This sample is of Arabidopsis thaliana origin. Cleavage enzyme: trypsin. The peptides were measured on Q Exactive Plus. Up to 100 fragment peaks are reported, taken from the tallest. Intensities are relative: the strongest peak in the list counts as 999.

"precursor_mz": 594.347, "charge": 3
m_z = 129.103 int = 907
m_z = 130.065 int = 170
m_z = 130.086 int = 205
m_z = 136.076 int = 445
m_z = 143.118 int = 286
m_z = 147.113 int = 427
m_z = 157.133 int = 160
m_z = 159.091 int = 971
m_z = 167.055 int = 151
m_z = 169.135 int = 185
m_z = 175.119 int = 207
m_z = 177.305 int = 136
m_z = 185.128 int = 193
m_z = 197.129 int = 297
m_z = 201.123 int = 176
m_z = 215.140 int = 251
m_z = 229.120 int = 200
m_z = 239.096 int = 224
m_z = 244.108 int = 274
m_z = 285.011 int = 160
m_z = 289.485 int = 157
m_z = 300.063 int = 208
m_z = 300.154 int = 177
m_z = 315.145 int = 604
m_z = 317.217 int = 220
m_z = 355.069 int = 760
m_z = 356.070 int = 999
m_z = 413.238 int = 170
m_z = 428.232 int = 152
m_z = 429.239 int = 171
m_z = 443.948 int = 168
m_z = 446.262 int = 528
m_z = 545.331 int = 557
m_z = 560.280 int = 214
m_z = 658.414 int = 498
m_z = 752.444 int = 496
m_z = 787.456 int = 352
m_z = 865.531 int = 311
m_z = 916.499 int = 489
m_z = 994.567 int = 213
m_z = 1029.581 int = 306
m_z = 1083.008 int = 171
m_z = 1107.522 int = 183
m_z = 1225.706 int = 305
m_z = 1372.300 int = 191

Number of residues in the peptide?
16 residues in total.

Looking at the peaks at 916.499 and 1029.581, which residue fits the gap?
The match is leucine or isoleucine (L/I): gap 113.082, residue mass 113.084.

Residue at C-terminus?
Lysine, i.e. K.

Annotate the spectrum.
y1-18 (129.103), y1-17 (130.086), y1 (147.113), immonium W (159.091), internal PV-28 (169.135), internal PV (197.129), internal VE-28 (201.123), internal VE (229.120), internal GW (244.108), internal VEA (300.154), b3 (315.145), y3 (317.217), internal IVEA (413.238), b4 (428.232), y4-17 (429.239), y4 (446.262), y5 (545.331), y6 (658.414), b7 (752.444), y7 (787.456), b8 (865.531), y8 (916.499), b9 (994.567), y9 (1029.581), y11 (1225.706)

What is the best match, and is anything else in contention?
AGWLKPVLEEIVEAVK 99%

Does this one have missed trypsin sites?
Missed sites: 0.

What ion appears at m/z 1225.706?
m/z 1225.706 is identified as y11, representing the last 11 residues (PVLEEIVEAVK), charge 1+.

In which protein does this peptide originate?
(thale cress) hypothetical protein (AT9943_LOCUS7267, A0A7G2EBR4), residues 644 to 659 (shared; other genes: 4).

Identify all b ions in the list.
b3, b4, b7, b8 and b9.